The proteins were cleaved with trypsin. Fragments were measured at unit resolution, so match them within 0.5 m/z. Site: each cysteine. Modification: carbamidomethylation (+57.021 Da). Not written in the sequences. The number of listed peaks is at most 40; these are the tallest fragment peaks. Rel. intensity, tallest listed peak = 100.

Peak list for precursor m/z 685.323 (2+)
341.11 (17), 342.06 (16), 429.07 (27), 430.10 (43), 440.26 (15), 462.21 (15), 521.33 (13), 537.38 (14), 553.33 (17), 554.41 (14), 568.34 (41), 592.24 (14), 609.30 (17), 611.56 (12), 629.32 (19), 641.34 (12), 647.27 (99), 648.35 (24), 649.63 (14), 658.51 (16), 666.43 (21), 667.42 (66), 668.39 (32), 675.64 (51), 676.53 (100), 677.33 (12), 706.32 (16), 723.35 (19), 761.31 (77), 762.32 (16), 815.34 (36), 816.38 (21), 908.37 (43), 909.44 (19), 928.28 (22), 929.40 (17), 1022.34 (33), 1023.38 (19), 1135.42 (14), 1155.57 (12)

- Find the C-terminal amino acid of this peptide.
  Residue: lysine (K).

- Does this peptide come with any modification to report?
  Negative.

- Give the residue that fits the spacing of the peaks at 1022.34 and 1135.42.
  The observed gap, 113.08, agrees with the residue mass of leucine or isoleucine (L/I), 113.08.

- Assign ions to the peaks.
  462.21 (b4+) | 568.34 (y11++) | 592.24 (b5-NH3+) | 609.30 (b5+) | 647.27 (y7+) | 648.35 (y7+ iso1) | 676.53 (prec-H2O++) | 706.32 (b6-NH3+) | 723.35 (b6+) | 761.31 (y8+) | 762.32 (y8+ iso1) | 908.37 (y9+) | 909.44 (y9+ iso1) | 1022.34 (y10+) | 1023.38 (y10+ iso1) | 1135.42 (y11+)

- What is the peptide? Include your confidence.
  FSLNFNPSGDSGK [99%]

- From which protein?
  Neural-cadherin (A0A8W8KI15), residues 773 to 785.